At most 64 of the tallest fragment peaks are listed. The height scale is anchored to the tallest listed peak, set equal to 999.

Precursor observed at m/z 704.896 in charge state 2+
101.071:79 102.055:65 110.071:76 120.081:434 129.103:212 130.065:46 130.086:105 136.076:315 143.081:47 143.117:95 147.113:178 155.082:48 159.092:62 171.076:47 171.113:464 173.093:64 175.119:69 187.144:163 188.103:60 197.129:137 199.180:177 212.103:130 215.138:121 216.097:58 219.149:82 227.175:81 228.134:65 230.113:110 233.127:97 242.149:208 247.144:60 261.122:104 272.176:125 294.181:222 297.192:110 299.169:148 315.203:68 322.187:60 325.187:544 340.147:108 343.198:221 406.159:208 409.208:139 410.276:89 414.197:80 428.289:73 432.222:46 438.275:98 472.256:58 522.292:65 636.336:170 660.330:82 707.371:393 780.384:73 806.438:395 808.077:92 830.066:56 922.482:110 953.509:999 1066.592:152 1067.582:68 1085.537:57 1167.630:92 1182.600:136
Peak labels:
147.113 y1 +K
294.181 y2 +F
409.208 y3 +D
522.292 y4 +L
636.336 y5 +N
707.371 y6 +A
806.438 y7 +V
953.509 y8 +F
1066.592 y9 +I
1167.630 y10 +T
171.113 b2 +LG
242.149 b3 +A
343.198 b4 +T
129.103 y1-18
130.086 y1-17
325.187 b4-18
438.275 b5-18
143.117 a2
315.203 a4
155.082 internal AT-18
173.093 internal AT
187.144 internal TI-28
197.129 internal TI-18
212.103 internal GAT-18
215.138 internal TI
219.149 internal FV-28
228.134 internal NL
230.113 internal GAT
247.144 internal FV
299.169 internal ANL
414.197 internal ANLD
432.222 internal FVAN
120.081 imm(F)
Sequence: LGATIFVANLDFK
Assignment confidence: 0.99
PTMs: none; Formula: C67H105N15O18; Bonds covered: 11 of 12; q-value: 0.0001; Protein's organism: Danio rerio

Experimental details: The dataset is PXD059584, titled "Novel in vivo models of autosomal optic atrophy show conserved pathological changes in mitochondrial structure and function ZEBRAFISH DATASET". This one is from Danio rerio. Recorded for this sample: material: larval heads. Enzyme used for proteolysis: trypsin. What were the spectra measured on? Q Exactive. Fragment m/z values are singly charged equivalents where a charge could be assigned, and as recorded otherwise.